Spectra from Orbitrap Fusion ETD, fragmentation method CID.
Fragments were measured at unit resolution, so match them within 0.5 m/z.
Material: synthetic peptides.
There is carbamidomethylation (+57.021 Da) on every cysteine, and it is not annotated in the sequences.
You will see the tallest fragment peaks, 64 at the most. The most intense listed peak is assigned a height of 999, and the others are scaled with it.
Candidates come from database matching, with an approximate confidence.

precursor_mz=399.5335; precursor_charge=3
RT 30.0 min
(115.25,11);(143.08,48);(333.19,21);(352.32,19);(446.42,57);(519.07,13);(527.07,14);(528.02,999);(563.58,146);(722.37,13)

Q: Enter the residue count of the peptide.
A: It has 9 residues.

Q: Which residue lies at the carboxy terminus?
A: Lysine, i.e. K.

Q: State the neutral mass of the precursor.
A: 1195.579 Da; that is (m/z − 1.00728) times 3.

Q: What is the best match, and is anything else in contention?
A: AAYSWREWK (confident)

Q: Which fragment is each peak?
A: b2 = 143.08, y2 = 333.19, y6^2 = 446.42, y7^2 = 528.02, y8^2 = 563.58

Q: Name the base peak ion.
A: The ion observed at m/z 528.02 is y7^2. It represents the last 7 residues (YSWREWK), charge 2+.

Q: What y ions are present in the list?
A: y2, y6, y7 and y8.

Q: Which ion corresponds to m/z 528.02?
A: m/z 528.02: y7^2, the last 7 residues (YSWREWK), charge 2+.

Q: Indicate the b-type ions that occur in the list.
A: b2.